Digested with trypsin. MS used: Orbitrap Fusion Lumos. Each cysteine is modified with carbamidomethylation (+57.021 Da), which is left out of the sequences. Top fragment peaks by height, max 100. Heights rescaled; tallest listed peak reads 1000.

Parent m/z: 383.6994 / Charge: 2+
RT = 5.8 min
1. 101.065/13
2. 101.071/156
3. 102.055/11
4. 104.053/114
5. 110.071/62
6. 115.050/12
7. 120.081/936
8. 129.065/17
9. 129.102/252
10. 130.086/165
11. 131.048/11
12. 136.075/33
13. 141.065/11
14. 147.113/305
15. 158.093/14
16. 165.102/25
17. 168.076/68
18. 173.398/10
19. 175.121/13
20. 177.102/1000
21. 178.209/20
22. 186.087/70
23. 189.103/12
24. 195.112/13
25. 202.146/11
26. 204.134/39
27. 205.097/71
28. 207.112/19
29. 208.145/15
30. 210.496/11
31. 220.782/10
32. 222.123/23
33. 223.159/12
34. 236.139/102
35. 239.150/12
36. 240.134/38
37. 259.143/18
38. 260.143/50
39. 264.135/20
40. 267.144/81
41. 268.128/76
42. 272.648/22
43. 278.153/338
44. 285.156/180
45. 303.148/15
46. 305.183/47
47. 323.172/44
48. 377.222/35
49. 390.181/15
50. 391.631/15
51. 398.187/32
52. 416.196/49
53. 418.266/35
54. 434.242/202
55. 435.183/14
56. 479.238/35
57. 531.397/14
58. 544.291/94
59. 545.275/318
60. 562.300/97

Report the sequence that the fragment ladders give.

With m/z 383.6994 and charge 2+, the precursor has a neutral mass of 765.384 Da.

For the y series, read from the C-terminus and start from water plus a proton (19.018):
y1 147.113: +128.095 = K
y2 278.153: +131.040 = M
y3 377.222: +99.069 = V
y4 434.242: +57.020 = G
y5 562.300: +128.058 = Q
Step from the final y ion to the whole peptide (MH+): 204.09 = a gap, perhaps F + G

b ions read from the N-terminal end; the starting point is a proton (1.007):
b2 205.097: +204.090 = a gap, perhaps F + G
b4 390.181: +185.084 = a gap, perhaps A + N, or G + Q
From the final b ion to the whole peptide (MH+ minus water): 358.20 = a gap of unknown composition

What the steps support is <gap 204.090>QGVMK; they leave the rest open.

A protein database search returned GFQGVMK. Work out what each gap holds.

- GF: calculated 204.090, observed 204.090
Calculated mass 765.384 Da; observed 765.384 Da.

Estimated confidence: high, 99%
Ions assigned:
m/z 101.071: Imm-Q
m/z 104.053: Imm-M
m/z 120.081: Imm-F
m/z 129.102: y(1)-H2O
m/z 130.086: y(1)-NH3
m/z 147.113: y(1)
m/z 158.093: int. QG-CO
m/z 177.102: a(2)
m/z 186.087: int. QG
m/z 205.097: b(2)
m/z 260.143: y(2)-H2O
m/z 278.153: y(2)
m/z 285.156: int. QGV
m/z 377.222: y(3)
m/z 390.181: b(4)
m/z 416.196: int. QGVM
m/z 434.242: y(4)
m/z 545.275: y(5)-NH3
m/z 562.300: y(5)